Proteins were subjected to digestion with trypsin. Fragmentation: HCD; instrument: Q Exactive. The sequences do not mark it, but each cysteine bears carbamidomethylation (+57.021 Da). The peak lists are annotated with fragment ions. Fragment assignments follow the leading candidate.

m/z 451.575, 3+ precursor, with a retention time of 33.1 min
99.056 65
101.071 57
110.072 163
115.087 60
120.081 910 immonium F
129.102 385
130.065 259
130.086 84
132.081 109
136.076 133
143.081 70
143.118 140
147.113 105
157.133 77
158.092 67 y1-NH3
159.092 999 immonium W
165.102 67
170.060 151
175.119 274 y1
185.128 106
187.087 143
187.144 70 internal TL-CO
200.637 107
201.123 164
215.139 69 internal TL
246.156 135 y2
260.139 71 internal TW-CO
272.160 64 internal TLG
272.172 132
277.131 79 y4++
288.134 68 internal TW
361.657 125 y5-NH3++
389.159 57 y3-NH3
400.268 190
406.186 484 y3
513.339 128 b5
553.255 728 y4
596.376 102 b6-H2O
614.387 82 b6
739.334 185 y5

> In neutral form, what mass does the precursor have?
1351.703 Da, calculated as (m/z − 1.00728) × 3.

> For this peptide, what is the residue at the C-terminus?
Arginine, i.e. R.

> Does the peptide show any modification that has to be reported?
Modifications to report: none.

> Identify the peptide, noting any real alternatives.
KTLGLTWFCAR
Certainty: almost certain
Runners-up: none found